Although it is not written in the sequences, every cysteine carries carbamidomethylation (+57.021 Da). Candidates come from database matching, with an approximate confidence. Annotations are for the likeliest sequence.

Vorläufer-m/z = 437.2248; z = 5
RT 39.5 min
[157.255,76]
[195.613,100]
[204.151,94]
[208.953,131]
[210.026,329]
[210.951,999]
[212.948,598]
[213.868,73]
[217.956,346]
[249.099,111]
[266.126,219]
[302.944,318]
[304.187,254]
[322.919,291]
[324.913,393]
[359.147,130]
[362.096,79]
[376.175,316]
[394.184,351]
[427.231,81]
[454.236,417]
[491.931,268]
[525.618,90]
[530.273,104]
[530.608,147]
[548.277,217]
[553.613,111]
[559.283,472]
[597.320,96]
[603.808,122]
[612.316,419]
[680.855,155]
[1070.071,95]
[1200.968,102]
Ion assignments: b2-NH3 at 249.099, b2 at 266.126, y4^2 at 304.187, b3-H2O at 376.175, b3 at 394.184, y10^3 at 454.236, y11^3 at 491.931, y12^3 at 530.273, y12^3 M+1 at 530.608, y8^2 at 548.277, y13^3 at 559.283, y9-NH3^2 at 603.808, y9^2 at 612.316, y10^2 at 680.855
Peptide matches: {"HQQLSDLHKQNMDIYRR": "99%"}
Monoisotopic mass: 2181.0862 Da
Explained intensity: 44%
Protein match: RNA-binding protein 5 (RBM5, P52756)
Protein positions: 665-681
Species: Homo sapiens
Precursor neutral mass: 2181.088 Da
Order not shown by the fragments: H1-Q2, Q10-D13, I14-R17

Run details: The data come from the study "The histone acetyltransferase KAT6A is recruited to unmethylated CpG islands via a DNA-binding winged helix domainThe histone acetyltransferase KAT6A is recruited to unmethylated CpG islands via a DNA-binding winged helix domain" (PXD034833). Sample from Homo sapiens. Experimental condition: strain: HEK293; material: cells; extract: FLAG immunoprecipitation. Digestion of the proteins employed trypsin. MS/MS on Q Exactive HF, fragmentation by HCD.